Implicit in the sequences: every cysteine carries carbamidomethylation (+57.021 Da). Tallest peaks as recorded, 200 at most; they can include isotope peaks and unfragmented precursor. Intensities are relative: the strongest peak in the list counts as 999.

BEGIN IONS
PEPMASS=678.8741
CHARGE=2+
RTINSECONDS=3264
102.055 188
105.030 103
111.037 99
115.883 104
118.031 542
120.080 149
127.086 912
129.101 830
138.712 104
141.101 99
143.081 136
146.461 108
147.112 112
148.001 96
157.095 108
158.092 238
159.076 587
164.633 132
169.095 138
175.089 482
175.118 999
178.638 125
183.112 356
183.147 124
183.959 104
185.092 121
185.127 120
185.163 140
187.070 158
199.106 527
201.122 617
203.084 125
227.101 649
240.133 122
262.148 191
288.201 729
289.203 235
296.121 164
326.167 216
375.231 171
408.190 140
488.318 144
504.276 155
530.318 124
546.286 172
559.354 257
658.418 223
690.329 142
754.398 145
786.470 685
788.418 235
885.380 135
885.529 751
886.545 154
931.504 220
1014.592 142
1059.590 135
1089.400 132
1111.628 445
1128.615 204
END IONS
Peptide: TGSPEVQVALLSR
Certainty: 0.99
Runners-up: none found
Molecular formula: C58H101N17O20
Theoretical neutral mass: 1355.7409 Da
Mass error: -5.3 ppm
Protein match: Small ribosomal subunit protein uS15 (rpsO, O86655)
Location: 22-34
Observed mass: 1355.734 Da
Stretches of unproven order: T1-G2
Identified fragments: y1 +R at 175.12, y2 +S at 262.15, y3 +L at 375.23, y4 +L at 488.32, y5 +A at 559.35, y6 +V at 658.42, y7 +Q at 786.47, y8 +V at 885.53, y9 +E at 1014.59, y10 +P at 1111.63, b2 +TG at 159.08, y1-NH3 at 158.09, int(PEV) at 326.17, immonium E at 102.06

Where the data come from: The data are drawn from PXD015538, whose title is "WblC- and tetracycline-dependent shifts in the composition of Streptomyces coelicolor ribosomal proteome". The sample was sourced from Streptomyces coelicolor A3(2). The sample: strain: A3(2); material: 70S ribosome fraction; genotype: wild type; treatment: untreated. Proteolytic enzyme: trypsin. Fragmentation by HCD; spectra measured on Q Exactive.